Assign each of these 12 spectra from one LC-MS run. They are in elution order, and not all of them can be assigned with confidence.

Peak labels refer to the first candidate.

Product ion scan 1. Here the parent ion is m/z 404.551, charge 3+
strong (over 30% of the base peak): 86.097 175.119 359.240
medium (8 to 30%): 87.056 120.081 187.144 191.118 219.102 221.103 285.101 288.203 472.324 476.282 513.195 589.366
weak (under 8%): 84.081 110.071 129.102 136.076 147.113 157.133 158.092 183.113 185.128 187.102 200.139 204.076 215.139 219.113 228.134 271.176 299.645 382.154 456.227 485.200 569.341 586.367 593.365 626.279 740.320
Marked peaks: 86.097 = immonium L/I | 87.056 = immonium N | 110.071 = immonium H | 157.133 = IA-CO internal | 158.092 = y1-NH3 | 175.119 = y1 | 185.128 = IA internal | 200.139 = LN-CO internal | 221.103 = b2-CH4SO | 228.134 = LN internal | 271.176 = y2-NH3 | 285.101 = b2 | 288.203 = y2 | 359.240 = y3 | 382.154 = b3 | 456.227 = PMLN internal | 472.324 = y4 | 485.200 = a4 | 513.195 = b4 | 569.341 = y5-NH3 | 586.367 = y5 | 626.279 = b5 | 740.320 = b6
Shortlist:
1. M(ox)HPMLNIAIR (firm)
Intensity explained: 69% | Protein: Inositol-1-monophosphatase (suhB, B6EGX2) | Observed mass: 1210.631 Da

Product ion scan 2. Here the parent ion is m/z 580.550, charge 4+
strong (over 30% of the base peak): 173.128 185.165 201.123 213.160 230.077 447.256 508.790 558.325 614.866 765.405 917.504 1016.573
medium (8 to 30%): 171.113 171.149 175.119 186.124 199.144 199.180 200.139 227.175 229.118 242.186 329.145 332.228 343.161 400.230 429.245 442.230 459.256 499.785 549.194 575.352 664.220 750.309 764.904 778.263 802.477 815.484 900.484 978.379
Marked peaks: 171.149 = VV-CO internal | 173.128 = a2 | 185.165 = LV-CO internal | 186.124 = GK internal | 199.144 = VV internal | 199.180 = IL-CO internal | 201.123 = b2 | 213.160 = LV internal | 227.175 = IL internal | 229.118 = DI internal | 230.077 = ND internal | 242.186 = LK internal | 329.145 = VDN internal | 332.228 = y3 | 343.161 = LND internal | 429.245 = y4-H2O | 442.230 = VDNL internal | 447.256 = y4 | 459.256 = y8++ | 499.785 = y9-H2O++ | 508.790 = y9++ | 558.325 = y10++ | 575.352 = y5 | 614.866 = y11++ | 802.477 = y7 | 900.484 = y8-NH3 | 917.504 = y8 | 978.379 = b9 | 1016.573 = y9
Shortlist:
1. SLNDN(deam)GFNDILVVDNLKDGKK (fair)
2. SLN(deam)DNGFNDILVVDNLKDGKK (speculative)
3. SLNDNGFN(deam)DILVVDNLKDGKK (speculative)
Protein: ADP-L-glycero-D-manno-heptose-6-epimerase (hldD, B6EPB6) | Observed mass: 2318.171 Da

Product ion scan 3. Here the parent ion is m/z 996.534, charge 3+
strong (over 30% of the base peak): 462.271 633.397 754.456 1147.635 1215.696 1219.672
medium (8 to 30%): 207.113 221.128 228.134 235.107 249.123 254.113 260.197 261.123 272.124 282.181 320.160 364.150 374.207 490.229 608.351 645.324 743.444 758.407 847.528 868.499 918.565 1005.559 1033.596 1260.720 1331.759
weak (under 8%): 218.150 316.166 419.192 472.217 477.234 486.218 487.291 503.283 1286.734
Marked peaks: 228.134 = b2 | 282.181 = LAP internal | 486.218 = b4 | 503.283 = y10++ | 608.351 = y12++ | 754.456 = y8 | 868.499 = y9 | 1005.559 = y10 | 1215.696 = y12 | 1286.734 = y13
Shortlist:
1. INEEVTKEIESLSDLAPLHNPAGAIGIR selected as M+1 (good)
Intensity explained: 23% | Protein: Acetate kinase (ackA, B6ESI8) | Observed mass: 2986.580 Da (M+1 peak)

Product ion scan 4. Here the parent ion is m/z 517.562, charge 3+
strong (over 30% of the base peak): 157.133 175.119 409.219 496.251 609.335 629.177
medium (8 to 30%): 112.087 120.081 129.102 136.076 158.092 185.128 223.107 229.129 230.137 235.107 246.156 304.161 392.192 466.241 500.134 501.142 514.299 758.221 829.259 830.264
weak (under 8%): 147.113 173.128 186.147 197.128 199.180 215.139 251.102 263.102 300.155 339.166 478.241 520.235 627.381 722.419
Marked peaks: 112.087 = immonium R-NH3 | 120.081 = immonium F | 136.076 = immonium Y | 157.133 = a2 | 158.092 = y1-NH3 | 175.119 = y1 | 185.128 = b2 | 223.107 = SY-CO internal | 229.129 = y2-NH3 | 235.107 = YA internal | 246.156 = y2 | 251.102 = SY internal | 392.192 = y3-NH3 | 409.219 = y3 | 478.241 = y4-H2O | 496.251 = y4 | 500.134 = b4 | 609.335 = y5 | 629.177 = b5 | 722.419 = y6 | 758.221 = b6 | 829.259 = b7
Shortlist:
1. LADFEEALLSYAR plus an iron(III) ion in place of three protons (+52.911 Da), site not determined (good)
Protein: ATP synthase subunit alpha (atpA, B6EHT9) | Observed mass: 1549.664 Da

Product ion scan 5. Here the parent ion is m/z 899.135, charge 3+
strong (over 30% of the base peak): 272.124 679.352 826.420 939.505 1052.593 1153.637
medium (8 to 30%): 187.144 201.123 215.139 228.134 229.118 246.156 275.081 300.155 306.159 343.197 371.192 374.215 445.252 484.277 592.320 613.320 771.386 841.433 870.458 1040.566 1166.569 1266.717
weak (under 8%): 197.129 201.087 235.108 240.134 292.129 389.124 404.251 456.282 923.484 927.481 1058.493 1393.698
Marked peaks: 187.144 = LT-CO internal | 197.129 = LT-H2O internal | 201.087 = AE internal | 201.123 = EV-CO internal | 215.139 = LT internal | 228.134 = IN internal | 229.118 = EV internal | 235.108 = FS internal | 246.156 = y2 | 272.124 = b3 | 275.081 = NC(cam) internal | 300.155 = AEV internal | 343.197 = a4 | 371.192 = b4 | 374.215 = y3 | 389.124 = NC(cam)N internal | 445.252 = y4 | 456.282 = a5 | 484.277 = b5 | 592.320 = y5 | 613.320 = b6 | 679.352 = y6 | 771.386 = b14++ | 826.420 = y7 | 870.458 = b8 | 927.481 = b9 | 939.505 = y8 | 1040.566 = b10 | 1052.593 = y9 | 1153.637 = y10 | 1266.717 = y11
Shortlist:
1. AAEVLEKEGINC(cam)NLTLLFSFAQAR selected as M+1 (firm)
Intensity explained: 89% | Protein: Transaldolase (tal, B6ERE2) | Observed mass: 2694.383 Da (M+1 peak)

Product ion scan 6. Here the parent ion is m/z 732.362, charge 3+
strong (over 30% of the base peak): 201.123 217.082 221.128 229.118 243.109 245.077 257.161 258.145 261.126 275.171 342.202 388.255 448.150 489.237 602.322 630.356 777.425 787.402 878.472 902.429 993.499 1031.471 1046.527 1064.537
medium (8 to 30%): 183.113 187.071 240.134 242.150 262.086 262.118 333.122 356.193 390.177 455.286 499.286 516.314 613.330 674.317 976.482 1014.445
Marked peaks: 187.071 = AD internal | 201.123 = a2 | 217.082 = DT internal | 229.118 = b2 | 242.150 = QL internal | 243.109 = NQ internal | 245.077 = DE internal | 257.161 = y2-H2O | 258.145 = y2-NH3 | 261.126 = LM(ox) internal | 262.086 = M(ox)N internal | 262.118 = FN internal | 275.171 = y2 | 333.122 = M(ox)NA internal | 342.202 = b3 | 356.193 = NQL internal | 388.255 = y3 | 390.177 = FNQ internal | 448.150 = M(ox)NAD internal | 455.286 = b4 | 489.237 = DILM(ox) internal | 499.286 = y4-NH3 | 516.314 = y4 | 602.322 = b5 | 613.330 = y5-NH3 | 630.356 = y5 | 777.425 = y6 | 787.402 = b7 | 878.472 = y7 | 902.429 = b8 | 976.482 = y8-NH3 | 993.499 = y8 | 1014.445 = b9-NH3 | 1031.471 = b9 | 1046.527 = y9-H2O | 1064.537 = y9
Shortlist:
1. LDILM(ox)NADEVADTFNQLQK selected as M+1 (firm)
Intensity explained: 94% | Protein: Aldo/keto reductase (VSAL_II0467, B6ER90) | Observed mass: 2194.064 Da (M+1 peak)

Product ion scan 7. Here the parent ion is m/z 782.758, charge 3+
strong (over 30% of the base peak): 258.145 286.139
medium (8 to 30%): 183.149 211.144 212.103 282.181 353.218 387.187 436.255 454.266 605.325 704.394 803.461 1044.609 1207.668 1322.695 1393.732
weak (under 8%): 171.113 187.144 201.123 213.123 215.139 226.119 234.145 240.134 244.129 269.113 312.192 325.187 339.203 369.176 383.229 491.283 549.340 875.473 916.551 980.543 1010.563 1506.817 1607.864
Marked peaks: 183.149 = PI-CO internal | 187.144 = LT-CO internal | 211.144 = PI internal | 215.139 = LT internal | 226.119 = AAT-H2O internal | 234.145 = y2 | 244.129 = AAT internal | 258.145 = a2 | 282.181 = PIA internal | 286.139 = b2 | 312.192 = LTP internal | 353.218 = PIAA internal | 369.176 = b3-H2O | 383.229 = TPIA internal | 387.187 = b3 | 454.266 = PIAAT internal | 491.283 = y4 | 605.325 = y5 | 704.394 = y6 | 803.461 = y7 | 875.473 = y17++ | 916.551 = y8 | 980.543 = y19++ | 1044.609 = y10 | 1207.668 = y11 | 1322.695 = y12 | 1393.732 = y13 | 1506.817 = y14 | 1607.864 = y15
Shortlist:
1. (cam)-DLTPIAATIADYGAIVVNKESK (fair)
Observed mass: 2345.252 Da

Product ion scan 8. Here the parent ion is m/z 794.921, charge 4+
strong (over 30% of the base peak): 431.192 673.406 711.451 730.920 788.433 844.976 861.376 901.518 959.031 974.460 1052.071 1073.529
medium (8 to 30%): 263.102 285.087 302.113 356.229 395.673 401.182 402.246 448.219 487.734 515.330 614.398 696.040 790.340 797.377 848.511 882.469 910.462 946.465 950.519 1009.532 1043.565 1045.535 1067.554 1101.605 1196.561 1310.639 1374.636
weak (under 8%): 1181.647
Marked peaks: 302.113 = WD internal | 356.229 = y6++ | 395.673 = b6++ | 401.182 = VWD internal | 402.246 = y3 | 431.192 = b7++ | 487.734 = b8++ | 515.330 = y4 | 614.398 = y5 | 673.406 = y11++ | 711.451 = y6 | 730.920 = y12++ | 788.433 = y13++ | 790.340 = b6 | 797.377 = b7-CH4SO | 844.976 = y14++ | 848.511 = y7 | 861.376 = b7 | 901.518 = y15++ | 910.462 = b8-CH4SO | 946.465 = a8 | 950.519 = y16-NH3++ | 959.031 = y16++ | 974.460 = b8 | 1009.532 = b9-CH4SO | 1043.565 = y17-NH3++ | 1045.535 = a9 | 1052.071 = y17++ | 1073.529 = b9 | 1101.605 = y18++ | 1310.639 = b11-CH4SO | 1374.636 = b11
Shortlist:
1. M(ox)VEREEAIVWDILDDVIREHPVLLNR selected as M+1 (firm)
Intensity explained: 93% | Protein: DNA-directed RNA polymerase subunit beta' (rpoC, B6ENR2) | Observed mass: 3175.655 Da (M+1 peak)

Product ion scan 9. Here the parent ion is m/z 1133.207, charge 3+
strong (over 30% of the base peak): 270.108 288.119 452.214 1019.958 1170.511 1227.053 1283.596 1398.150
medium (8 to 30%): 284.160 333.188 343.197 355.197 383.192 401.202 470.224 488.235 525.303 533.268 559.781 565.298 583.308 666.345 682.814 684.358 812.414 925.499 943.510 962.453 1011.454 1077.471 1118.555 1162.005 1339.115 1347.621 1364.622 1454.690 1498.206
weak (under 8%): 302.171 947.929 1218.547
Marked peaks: 270.108 = b3-H2O | 284.160 = TLS-H2O internal | 288.119 = b3 | 302.171 = TLS internal | 333.188 = y3 | 343.197 = LTQ internal | 383.192 = b4-H2O | 401.202 = b4 | 470.224 = b5-H2O | 488.235 = b5 | 533.268 = y5 | 559.781 = y10++ | 583.308 = b6-H2O | 682.814 = y12++ | 684.358 = b7-H2O | 812.414 = b8-H2O | 925.499 = b9-H2O | 943.510 = b9 | 947.929 = y17++ | 962.453 = y9 | 1011.454 = y19-NH3++ | 1019.958 = y19++ | 1077.471 = y20++ | 1118.555 = y10 | 1162.005 = y21-NH3++ | 1170.511 = y21++ | 1218.547 = y22-NH3++ | 1227.053 = y22++ | 1283.596 = y23++ | 1339.115 = y24-NH3++ | 1347.621 = y24++ | 1364.622 = y12 | 1398.150 = y25++ | 1454.690 = y26++ | 1498.206 = y27++
Shortlist:
1. DATLSLTQLIWDGSSTINDMDRTQAEAESAR selected as M+2 (firm)
Intensity explained: 91% | Protein: Outer membrane efflux protein (VSAL_II0019, B6EQ11) | Observed mass: 3396.599 Da (M+2 peak)

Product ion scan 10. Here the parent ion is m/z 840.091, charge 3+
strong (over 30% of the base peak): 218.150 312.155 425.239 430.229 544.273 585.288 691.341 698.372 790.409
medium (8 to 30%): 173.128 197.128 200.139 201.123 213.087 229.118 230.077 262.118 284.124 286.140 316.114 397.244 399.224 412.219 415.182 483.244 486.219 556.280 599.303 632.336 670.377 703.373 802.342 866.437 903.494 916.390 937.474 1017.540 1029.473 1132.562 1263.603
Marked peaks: 197.128 = PV internal | 200.139 = y2-H2O | 201.123 = y2-NH3 | 213.087 = PD internal | 218.150 = y2 | 229.118 = DL internal | 230.077 = DN internal | 262.118 = FN internal | 284.124 = PDA internal | 286.140 = DLG internal | 312.155 = PVD internal | 316.114 = AED internal | 399.224 = DLGI internal | 412.219 = y4-H2O | 415.182 = b4 | 425.239 = IPVD internal | 430.229 = y4 | 544.273 = y5 | 556.280 = PVDLM internal | 585.288 = b6 | 670.377 = a7 | 691.341 = y6 | 698.372 = b7 | 790.409 = y7 | 903.494 = y8 | 1017.540 = y9 | 1132.562 = y10 | 1263.603 = y11
Shortlist:
1. VAEDLGIPVDLMMDNLVFNPDAK selected as M+2 (firm)
Intensity explained: 83% | Protein: Ubiquinol--cytochrome c reductase, cytochrome C1 (VSAL_I2660, B6ELJ1) | Observed mass: 2517.251 Da (M+2 peak)

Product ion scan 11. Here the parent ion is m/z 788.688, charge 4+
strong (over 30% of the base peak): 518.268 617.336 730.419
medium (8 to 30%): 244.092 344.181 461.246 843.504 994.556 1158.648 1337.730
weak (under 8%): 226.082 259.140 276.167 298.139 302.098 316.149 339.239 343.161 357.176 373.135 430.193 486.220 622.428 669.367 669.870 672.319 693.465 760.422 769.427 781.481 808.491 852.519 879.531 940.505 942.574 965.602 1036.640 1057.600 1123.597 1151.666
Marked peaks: 226.082 = NE-H2O internal | 244.092 = NE internal | 259.140 = y2-NH3 | 276.167 = y2 | 298.139 = DLS-H2O internal | 302.098 = DAD internal | 316.149 = DLS internal | 339.239 = PLK internal | 343.161 = VNE internal | 344.181 = b3 | 357.176 = NEI internal | 373.135 = ADAD internal | 430.193 = SVNE internal | 461.246 = y4 | 518.268 = y5 | 617.336 = y6 | 622.428 = PLKVAL internal | 669.367 = b13++ | 669.870 = b13++ M+1 | 730.419 = y7 | 760.422 = b15-H2O++ | 769.427 = b15++ | 781.481 = b7 | 843.504 = y8 | 852.519 = b8 | 940.505 = b18++ | 942.574 = y9 | 965.602 = b9 | 1036.640 = b10 | 1057.600 = y10 | 1151.666 = b11 | 1158.648 = y11 | 1337.730 = b13
Shortlist:
1. TLEPLKVALADADLSVNEITDVILVGGQTR selected as M+1 (firm)
Intensity explained: 91% | Protein: Chaperone protein DnaK (dnaK, B6EKA1) | Observed mass: 3150.723 Da (M+1 peak)

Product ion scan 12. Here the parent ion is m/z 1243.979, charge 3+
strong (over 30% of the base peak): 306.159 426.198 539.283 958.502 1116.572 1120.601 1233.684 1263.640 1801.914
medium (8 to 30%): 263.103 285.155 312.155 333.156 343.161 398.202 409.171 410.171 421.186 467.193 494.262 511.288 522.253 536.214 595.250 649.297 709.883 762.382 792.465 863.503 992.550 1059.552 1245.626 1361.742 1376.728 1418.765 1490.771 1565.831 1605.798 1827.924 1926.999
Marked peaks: 263.103 = FD internal | 306.159 = y2 | 312.155 = DVP internal | 333.156 = QGF internal | 343.161 = DNI internal | 410.171 = FFD internal | 421.186 = y3 | 426.198 = PVDN internal | 467.193 = GFFD internal | 536.214 = y4 | 539.283 = PVDNI internal | 649.297 = y5 | 709.883 = b13++ | 762.382 = y6 | 792.465 = b7 | 863.503 = b8 | 958.502 = y8 | 992.550 = b9 | 1059.552 = y9 | 1116.572 = y10 | 1120.601 = b10 | 1233.684 = b11 | 1245.626 = y11-H2O | 1263.640 = y11 | 1361.742 = b12 | 1376.728 = y12 | 1418.765 = b13 | 1490.771 = y13 | 1565.831 = b14 | 1605.798 = y14 | 1801.914 = y16 | 1827.924 = b16 | 1926.999 = b17
Shortlist:
1. VLTIDLHAEQIQGFFDVPVDNIFGTPVLLDDMR selected as M+2 (firm)
Intensity explained: 93% | Protein: Ribose-phosphate pyrophosphokinase (prs, B6EHH1) | Observed mass: 3728.915 Da (M+2 peak)

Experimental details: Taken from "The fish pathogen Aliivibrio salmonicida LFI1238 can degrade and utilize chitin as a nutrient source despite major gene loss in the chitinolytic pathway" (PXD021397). The material is from Aliivibrio salmonicida LFI1238. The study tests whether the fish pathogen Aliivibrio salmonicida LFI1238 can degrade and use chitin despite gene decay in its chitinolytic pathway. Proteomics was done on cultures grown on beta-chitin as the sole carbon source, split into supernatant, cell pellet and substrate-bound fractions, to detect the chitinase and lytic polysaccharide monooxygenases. Cultures in minimal medium with 1% beta-chitin harvested at mid-exponential phase; supernatant, pellet and chitin-bound fractions; BugBuster lysis, TCA precipitation, short SDS-gel cleanup, in-gel trypsin digestion, C18 ZipTip; label-free LC-MS/MS on Q Exactive. Conditions of this sample: strain: LFI1238; medium: minimal medium with 1% beta-chitin as sole carbon source; time: mid-exponential phase. The peptides result from digestion with trypsin. Acquired on Q Exactive with HCD.